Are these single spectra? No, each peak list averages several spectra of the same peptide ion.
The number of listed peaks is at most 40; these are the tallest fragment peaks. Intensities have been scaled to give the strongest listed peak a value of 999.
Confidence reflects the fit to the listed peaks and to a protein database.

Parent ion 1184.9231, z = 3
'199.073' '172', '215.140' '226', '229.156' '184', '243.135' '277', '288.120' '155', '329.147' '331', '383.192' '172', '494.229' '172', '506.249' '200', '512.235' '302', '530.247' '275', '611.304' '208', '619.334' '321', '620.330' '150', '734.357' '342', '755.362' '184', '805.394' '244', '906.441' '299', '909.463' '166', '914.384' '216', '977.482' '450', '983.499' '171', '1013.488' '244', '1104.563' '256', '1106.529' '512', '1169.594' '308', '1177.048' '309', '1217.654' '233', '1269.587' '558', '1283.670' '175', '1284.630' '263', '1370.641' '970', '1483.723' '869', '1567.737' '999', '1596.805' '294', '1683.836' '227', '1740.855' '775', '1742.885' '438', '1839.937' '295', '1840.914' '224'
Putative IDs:
1. ELASIQAIIDKQQGGFSAQPWDWAFYAEQVR - tentative
Ion assignments:
215.140: a(2)
243.135: b(2)
329.147: int(AEQ)
383.192: y(6)++
983.499: y(8)
1169.594: y(9)
1177.048: y(20)-H2O++
1284.630: y(10)
1567.737: y(12)
1839.937: b(18)-H2O
1840.914: b(18)-NH3

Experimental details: Sample from Escherichia coli. Precursor fragmentation: HCD.